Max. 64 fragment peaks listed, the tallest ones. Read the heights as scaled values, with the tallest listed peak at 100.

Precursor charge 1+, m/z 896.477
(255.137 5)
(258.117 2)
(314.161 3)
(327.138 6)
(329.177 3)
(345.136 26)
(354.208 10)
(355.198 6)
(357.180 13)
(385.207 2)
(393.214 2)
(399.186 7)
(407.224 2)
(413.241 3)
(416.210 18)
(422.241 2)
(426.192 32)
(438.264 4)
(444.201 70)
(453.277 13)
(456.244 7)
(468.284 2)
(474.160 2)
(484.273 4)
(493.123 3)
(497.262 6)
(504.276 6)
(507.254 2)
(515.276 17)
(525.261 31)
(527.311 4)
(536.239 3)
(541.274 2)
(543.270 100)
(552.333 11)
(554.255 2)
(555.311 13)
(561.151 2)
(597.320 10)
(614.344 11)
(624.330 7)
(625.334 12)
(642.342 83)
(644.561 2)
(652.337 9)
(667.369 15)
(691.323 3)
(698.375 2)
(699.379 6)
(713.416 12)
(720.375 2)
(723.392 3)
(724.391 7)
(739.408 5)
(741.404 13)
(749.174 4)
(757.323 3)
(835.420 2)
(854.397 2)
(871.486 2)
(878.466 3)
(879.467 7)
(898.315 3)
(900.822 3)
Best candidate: SAADVVVVH
P(correct): 0.99
Other possibilities: none found
Molecular formula: C39H65N11O13; Intensity explained: 69%; Backbone bonds with an ion: 6 of 8; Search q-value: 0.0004; Neutral mass: 895.470 Da
Ion assignments: 255.14: y2+ | 345.14: b4+ | 354.21: y3+ | 385.21: int(ADVV) | 416.21: a5+ | 426.19: b5-H2O+ | 444.20: b5+ | 453.28: y4+ | 515.28: a6+ | 525.26: b6-H2O+ | 543.27: b6+ | 614.34: a7+ | 624.33: b7-H2O+ | 642.34: b7+ | 667.37: y6+ | 713.42: a8+ | 723.39: b8-H2O+ | 741.40: b8+ | 878.47: parent-H2O+

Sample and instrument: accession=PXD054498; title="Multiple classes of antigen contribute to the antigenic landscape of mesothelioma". Sample: Homo sapiens. Experimental condition: material: pleural effusion cells; clinical group: epithelioid malignant pleural mesothelioma; extract: HLA class I peptides (W6/32 immunoprecipitation). No protease was added before measurement. MS used: Bruker Daltonics timsTOF series.